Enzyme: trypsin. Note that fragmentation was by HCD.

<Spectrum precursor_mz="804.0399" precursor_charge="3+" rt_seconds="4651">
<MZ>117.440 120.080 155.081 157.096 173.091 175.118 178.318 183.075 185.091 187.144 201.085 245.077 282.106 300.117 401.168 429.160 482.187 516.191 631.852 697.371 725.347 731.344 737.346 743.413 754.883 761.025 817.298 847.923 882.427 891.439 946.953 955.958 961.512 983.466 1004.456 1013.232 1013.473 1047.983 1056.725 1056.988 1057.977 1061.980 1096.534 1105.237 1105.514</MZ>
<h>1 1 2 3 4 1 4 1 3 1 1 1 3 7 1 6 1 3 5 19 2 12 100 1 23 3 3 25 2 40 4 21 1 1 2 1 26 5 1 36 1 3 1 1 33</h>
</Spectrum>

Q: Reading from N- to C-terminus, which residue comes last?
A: The residue is arginine (R).

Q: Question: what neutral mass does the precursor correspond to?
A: The value is 2409.098 Da, the product of (m/z − 1.00728) and 3.

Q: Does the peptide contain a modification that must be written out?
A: No.

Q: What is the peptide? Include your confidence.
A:
1) EAPSDESWDMGNIAFTLTNRR | 0.99

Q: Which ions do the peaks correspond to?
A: 120.080 -> imm. F | 157.096 -> int PS-28 | 173.091 -> a2 | 175.118 -> y1 | 183.075 -> b2-18 | 185.091 -> int PS | 201.085 -> b2 | 245.077 -> int DE | 282.106 -> int PSD-18 | 300.117 -> int PSD | 429.160 -> int PSDE | 482.187 -> b5-18 | 516.191 -> int PSDES | 631.852 -> y11^2+ | 697.371 -> y12^2+ | 737.346 -> y19^3+ | 743.413 -> y6-17 | 754.883 -> y13^2+ | 761.025 -> y20^3+ | 847.923 -> y14^2+ | 882.427 -> y15-18^2+ | 891.439 -> y15^2+ | 946.953 -> y16-18^2+ | 955.958 -> y16^2+ | 961.512 -> y8-17 | 1013.473 -> y17^2+ | 1047.983 -> y18-18^2+ | 1056.988 -> y18^2+ | 1105.514 -> y19^2+